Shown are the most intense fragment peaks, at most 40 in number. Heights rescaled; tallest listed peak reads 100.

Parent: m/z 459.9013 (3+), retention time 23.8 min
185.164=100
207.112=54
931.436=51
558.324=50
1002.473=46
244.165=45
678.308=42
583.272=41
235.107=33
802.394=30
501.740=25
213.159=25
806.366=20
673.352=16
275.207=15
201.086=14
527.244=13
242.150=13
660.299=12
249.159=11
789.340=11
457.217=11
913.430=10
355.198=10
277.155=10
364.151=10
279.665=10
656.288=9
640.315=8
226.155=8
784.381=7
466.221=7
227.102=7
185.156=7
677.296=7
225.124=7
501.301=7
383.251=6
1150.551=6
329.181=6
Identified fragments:
a2+ 185.164
int. AE 201.086
int. YA-CO 207.112
b2+ 213.159
int. PE 227.102
int. YA 235.107
y4-H2O++ 242.150
int. IY-CO 249.159
y2+ 275.207
int. IY 277.155
y5++ 279.665
int. PEK 355.198
int. YAE 364.151
y8-H2O++ 457.217
y8++ 466.221
y4+ 501.301
y9++ 501.740
y5+ 558.324
y10++ 583.272
y6+ 673.352
y7-H2O+ 784.381
y7+ 802.394
y8-H2O+ 913.430
y8+ 931.436
y9+ 1002.473
Leading candidate: VIYAEEDGPEKK
Confidence: secure, 99%
Precursor error: -0.2 ppm; Explained intensity: 75%; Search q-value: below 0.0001; Source protein: Endonuclease (CTHT_0069470, G0SHB9); Species: Chaetomium thermophilum; Residues the ladder does not order: V1-I2, P9-E10

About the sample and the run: Species: Thermochaetoides thermophila. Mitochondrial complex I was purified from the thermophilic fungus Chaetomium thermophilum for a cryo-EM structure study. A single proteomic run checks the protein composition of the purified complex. Sample conditions: material: purified mitochondrial complex I. enzyme=trypsin. Acquisition details: instrument Orbitrap Fusion Lumos, fragmentation HCD.